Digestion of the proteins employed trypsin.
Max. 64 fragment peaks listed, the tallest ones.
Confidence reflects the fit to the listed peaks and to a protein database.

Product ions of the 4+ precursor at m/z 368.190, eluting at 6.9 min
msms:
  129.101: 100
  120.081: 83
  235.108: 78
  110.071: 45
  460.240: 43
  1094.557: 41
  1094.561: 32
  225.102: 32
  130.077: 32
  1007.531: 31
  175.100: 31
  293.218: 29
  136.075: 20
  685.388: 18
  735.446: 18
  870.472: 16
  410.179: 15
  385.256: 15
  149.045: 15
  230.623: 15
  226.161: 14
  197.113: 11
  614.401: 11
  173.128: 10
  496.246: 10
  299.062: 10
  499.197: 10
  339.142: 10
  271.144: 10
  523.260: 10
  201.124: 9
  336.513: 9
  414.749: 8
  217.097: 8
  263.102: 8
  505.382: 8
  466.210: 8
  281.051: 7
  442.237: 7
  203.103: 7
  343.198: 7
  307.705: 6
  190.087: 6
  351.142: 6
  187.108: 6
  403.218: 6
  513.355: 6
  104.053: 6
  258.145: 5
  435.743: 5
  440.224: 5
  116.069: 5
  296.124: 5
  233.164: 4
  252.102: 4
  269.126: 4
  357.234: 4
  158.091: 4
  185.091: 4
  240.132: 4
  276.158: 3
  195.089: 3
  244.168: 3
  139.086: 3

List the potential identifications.
DFLSHNAPKPSEK [99%]

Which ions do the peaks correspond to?
110.071 Imm-H; 120.081 Imm-F; 129.101 y1-H2O; 173.128 internal LS-CO; 185.091 internal PS; 201.124 internal LS; 230.623 y4++; 235.108 a2; 258.145 y2-H2O; 263.102 b2; 276.158 y2; 336.513 y9+++; 339.142 internal SHN; 343.198 y6++; 403.218 y11+++; 410.179 internal SHNA; 435.743 y8++; 442.237 y4-H2O; 460.240 y4; 685.388 y6; 870.472 y8; 1007.531 y9; 1094.561 y10

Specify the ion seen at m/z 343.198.
The ion y6++ gives the peak at m/z 343.198; it corresponds to the last 6 residues (PKPSEK), charge 2+.